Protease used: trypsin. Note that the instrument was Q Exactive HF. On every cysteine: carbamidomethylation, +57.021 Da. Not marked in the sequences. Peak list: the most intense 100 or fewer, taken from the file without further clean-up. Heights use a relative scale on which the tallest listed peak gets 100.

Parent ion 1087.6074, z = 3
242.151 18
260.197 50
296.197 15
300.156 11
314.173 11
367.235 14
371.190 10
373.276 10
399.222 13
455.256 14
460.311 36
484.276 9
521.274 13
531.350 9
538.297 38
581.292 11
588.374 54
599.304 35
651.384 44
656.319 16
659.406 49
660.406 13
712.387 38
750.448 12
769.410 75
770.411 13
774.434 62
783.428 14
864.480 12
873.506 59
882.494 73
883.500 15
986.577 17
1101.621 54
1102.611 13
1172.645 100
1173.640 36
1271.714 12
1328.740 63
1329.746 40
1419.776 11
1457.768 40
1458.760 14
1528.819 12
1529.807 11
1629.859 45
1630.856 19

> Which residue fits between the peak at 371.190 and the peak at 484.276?
They sit 113.086 apart, and that matches leucine or isoleucine (L/I) (residue mass 113.084).

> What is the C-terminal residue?
Lysine (K).

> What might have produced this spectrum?
#1 AVAELDLGLPVVAGNIVTAEGVADLVDAGASILK (prob. 99%)

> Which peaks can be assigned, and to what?
- b3, 242.151
- y2, 260.197
- PVV internal, 296.197
- VAE internal, 300.156
- AEL internal, 314.173
- GLPV internal, 367.235
- b4, 371.190
- y3, 373.276
- LDLG internal, 399.222
- y4, 460.311
- b5, 484.276
- y5, 531.350
- PVVAGN internal, 538.297
- b6-H2O, 581.292
- y6, 588.374
- b6, 599.304
- y7, 659.406
- y7 M+1, 660.406
- b7, 712.387
- b8, 769.410
- b8 M+1, 770.411
- y8, 774.434
- b9-H2O, 864.480
- y9, 873.506
- b9, 882.494
- b9 M+1, 883.500
- y10, 986.577
- y11, 1101.621
- y12, 1172.645
- y12 M+1, 1173.640
- y13, 1271.714
- y14, 1328.740
- y14 M+1, 1329.746
- b15, 1419.776
- y15, 1457.768
- y15 M+1, 1458.760
- y16, 1528.819
- y17, 1629.859
- y17 M+1, 1630.856

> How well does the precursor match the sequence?
Against the calculated m/z of 1087.6045, the error is +2.7 ppm.

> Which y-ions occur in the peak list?
y2, y3, y4, y5, y6, y7, y8, y9, y10, y11, y12, y13, y14, y15, y16 and y17.